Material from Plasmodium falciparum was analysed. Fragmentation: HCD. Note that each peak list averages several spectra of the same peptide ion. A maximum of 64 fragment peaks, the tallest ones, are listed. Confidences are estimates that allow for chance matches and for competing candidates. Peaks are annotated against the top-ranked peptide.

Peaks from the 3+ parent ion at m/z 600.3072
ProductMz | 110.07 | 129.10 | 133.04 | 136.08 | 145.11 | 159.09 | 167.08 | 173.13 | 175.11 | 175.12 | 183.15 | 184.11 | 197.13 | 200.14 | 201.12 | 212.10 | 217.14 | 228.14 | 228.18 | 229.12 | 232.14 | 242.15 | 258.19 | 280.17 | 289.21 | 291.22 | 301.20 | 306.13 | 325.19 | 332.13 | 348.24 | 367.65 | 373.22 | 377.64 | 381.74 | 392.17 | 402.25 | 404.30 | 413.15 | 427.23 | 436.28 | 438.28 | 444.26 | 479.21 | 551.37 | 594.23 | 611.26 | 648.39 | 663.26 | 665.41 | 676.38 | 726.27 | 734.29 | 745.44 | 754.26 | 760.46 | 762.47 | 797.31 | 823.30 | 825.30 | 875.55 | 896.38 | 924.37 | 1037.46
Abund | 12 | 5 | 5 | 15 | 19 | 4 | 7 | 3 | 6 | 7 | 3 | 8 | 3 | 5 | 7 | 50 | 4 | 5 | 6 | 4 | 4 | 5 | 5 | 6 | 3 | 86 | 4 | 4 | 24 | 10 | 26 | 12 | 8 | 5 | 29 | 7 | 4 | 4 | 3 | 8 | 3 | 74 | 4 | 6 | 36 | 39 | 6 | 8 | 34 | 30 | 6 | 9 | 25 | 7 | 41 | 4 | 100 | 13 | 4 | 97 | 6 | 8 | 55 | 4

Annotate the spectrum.
762.47 y(5); 825.30 b(6); 291.22 y(1); 438.28 y(2); 924.37 b(7); 212.10 PN internal; 754.26 b(5); 594.23 b(4); 551.37 y(3); 665.41 y(4); 381.74 y(5)++; 325.19 IPN internal; 145.11 cleaved tag; 797.31 a(6); 726.27 a(5); 648.39 y(4)-NH3; 896.38 a(7); 184.11 PN-CO internal; 373.22 y(5)-NH3++; 745.44 y(5)-NH3; 392.17 b(2); 479.21 b(3); 875.55 y(6); 200.14 NL-CO internal; 228.14 NL internal; 133.04 immonium C(cam); 1037.46 b(8); 232.14 b(1)

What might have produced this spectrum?
[+144.1021]-SC[+57.0215]SDC[+57.0215]AVIPNLFK[+144.1021]
Confidence: 99%

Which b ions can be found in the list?
b1, b2, b3, b4, b5, b6, b7 and b8.